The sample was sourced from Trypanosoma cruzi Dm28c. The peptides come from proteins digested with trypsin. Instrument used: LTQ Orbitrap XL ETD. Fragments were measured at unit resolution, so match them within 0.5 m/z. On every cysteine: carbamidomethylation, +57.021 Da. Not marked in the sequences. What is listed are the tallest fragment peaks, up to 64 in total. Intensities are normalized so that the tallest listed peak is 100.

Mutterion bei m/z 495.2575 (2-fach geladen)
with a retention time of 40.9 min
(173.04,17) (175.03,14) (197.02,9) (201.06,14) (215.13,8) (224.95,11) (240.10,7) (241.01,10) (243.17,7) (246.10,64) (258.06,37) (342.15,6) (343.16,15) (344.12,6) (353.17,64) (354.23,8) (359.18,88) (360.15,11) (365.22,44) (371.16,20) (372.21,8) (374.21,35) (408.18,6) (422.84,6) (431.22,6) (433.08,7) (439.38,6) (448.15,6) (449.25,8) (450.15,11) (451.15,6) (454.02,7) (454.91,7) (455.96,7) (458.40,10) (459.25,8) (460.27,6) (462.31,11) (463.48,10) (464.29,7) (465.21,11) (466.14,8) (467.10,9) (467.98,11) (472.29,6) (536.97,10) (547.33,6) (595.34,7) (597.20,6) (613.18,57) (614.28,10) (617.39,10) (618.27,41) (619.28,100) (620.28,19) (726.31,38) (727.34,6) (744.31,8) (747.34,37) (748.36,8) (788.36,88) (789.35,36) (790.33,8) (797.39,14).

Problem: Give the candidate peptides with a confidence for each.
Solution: EIQEMLAR
How sure: 99%

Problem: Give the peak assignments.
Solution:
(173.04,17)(unknown) (175.03,14)(y1) (197.02,9)(unknown) (201.06,14)(unknown) (215.13,8)(a2) (224.95,11)(unknown) (240.10,7)(unknown) (241.01,10)(unknown) (243.17,7)(b2) (246.10,64)(y2) (258.06,37)(unknown) (342.15,6)(y3-NH3) (343.16,15)(a3) (344.12,6)(unknown) (353.17,64)(b3-H2O) (354.23,8)(b3-H2O+i) (359.18,88)(y3) (360.15,11)(y3+i) (365.22,44)(unknown) (371.16,20)(b3) (372.21,8)(unknown) (374.21,35)(y6²⁺) (408.18,6)(unknown) (422.84,6)(unknown) (431.22,6)(unknown) (433.08,7)(unknown) (439.38,6)(unknown) (448.15,6)(unknown) (449.25,8)(unknown) (450.15,11)(unknown) (451.15,6)(unknown) (454.02,7)(unknown) (454.91,7)(unknown) (455.96,7)(unknown) (458.40,10)(unknown) (459.25,8)(unknown) (460.27,6)(unknown) (462.31,11)(unknown) (463.48,10)(unknown) (464.29,7)(unknown) (465.21,11)(unknown) (466.14,8)(unknown) (467.10,9)(unknown) (467.98,11)(unknown) (472.29,6)(unknown) (536.97,10)(unknown) (547.33,6)(unknown) (595.34,7)(unknown) (597.20,6)(unknown) (613.18,57)(b5-H2O) (614.28,10)(b5-H2O+i) (617.39,10)(unknown) (618.27,41)(unknown) (619.28,100)(y5) (620.28,19)(y5+i) (726.31,38)(b6-H2O) (727.34,6)(unknown) (744.31,8)(b6) (747.34,37)(y6) (748.36,8)(y6+i) (788.36,88)(unknown) (789.35,36)(unknown) (790.33,8)(unknown) (797.39,14)(b7-H2O).